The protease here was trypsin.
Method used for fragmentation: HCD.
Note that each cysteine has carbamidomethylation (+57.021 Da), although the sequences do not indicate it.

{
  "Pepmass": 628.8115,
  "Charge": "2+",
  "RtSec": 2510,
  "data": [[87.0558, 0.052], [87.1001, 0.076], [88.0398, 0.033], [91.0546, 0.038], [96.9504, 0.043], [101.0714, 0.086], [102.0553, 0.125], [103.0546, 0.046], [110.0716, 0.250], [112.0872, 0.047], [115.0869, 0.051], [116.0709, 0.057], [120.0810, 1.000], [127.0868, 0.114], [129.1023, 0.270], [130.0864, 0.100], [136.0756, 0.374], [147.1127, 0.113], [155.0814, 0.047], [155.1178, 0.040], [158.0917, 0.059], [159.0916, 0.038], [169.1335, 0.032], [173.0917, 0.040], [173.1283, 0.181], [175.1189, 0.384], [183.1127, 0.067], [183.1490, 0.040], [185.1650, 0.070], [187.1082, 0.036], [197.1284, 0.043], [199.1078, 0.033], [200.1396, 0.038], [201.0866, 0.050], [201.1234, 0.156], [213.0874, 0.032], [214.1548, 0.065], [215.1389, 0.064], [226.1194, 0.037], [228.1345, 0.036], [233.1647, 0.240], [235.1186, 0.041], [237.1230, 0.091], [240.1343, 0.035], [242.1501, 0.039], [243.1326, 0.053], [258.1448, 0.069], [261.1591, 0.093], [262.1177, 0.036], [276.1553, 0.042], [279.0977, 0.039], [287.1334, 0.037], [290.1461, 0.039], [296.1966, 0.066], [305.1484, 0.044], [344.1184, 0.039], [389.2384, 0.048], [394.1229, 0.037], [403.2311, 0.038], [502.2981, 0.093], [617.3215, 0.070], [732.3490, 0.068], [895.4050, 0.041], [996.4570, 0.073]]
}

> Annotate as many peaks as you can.
120.0810: imm. F, 175.1189: y1+, 136.0756: imm. Y, 233.1647: a2+, 102.0553: imm. E, 261.1591: b2+, 502.2981: y4+, 996.4570: y8+, 617.3215: y5+, 732.3490: y6+, 158.0917: y1-NH3+, 112.0872: imm. R-NH3, 895.4050: y7+, 279.0977: int. YD, 403.2311: y3+, 394.1229: int. YDD, 287.1334: y2-NH3+, 88.0398: imm. D

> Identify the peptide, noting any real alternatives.
LFTYDDVVER (confidence 0.99)

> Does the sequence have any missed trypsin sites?
It has none.

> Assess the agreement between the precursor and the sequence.
The deviation from the calculated m/z of 628.8115 is 0.0 ppm.

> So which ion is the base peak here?
At m/z 120.0810: imm. F, corresponding to the immonium ion of phenylalanine.